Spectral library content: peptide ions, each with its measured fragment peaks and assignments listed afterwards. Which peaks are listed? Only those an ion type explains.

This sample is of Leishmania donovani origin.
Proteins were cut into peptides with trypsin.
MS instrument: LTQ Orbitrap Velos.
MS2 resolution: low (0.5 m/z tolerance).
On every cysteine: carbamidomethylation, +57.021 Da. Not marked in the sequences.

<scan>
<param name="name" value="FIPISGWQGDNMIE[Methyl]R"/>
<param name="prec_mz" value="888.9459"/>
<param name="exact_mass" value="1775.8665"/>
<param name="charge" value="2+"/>
<mz>318.1 358.3 431.3 541.3 558.3 562.2 676.4 710.4 759.0 783.4 801.5 848.4 901.5 929.6 976.5 986.6 1101.5 1162.6 1219.6 1289.7 1306.5 1419.8 1516.7 1602.8</mz>
<intensity>13 5 10 8 6 7 27 4 100 7 15 84 5 15 37 5 8 37 39 4 71 13 45 16</intensity>
<annotation>"y2" "b3" "y3" "b5-NH3" "b5" "y4" "y5" "y12++" "y13++" "b7-H2O" "b7" "y7" "a8" "b8" "y8" "b9" "b10" "y9" "y10" "y11-NH3" "y11" "y12" "y13" "b14"</annotation>
</scan>
Match probability: 90%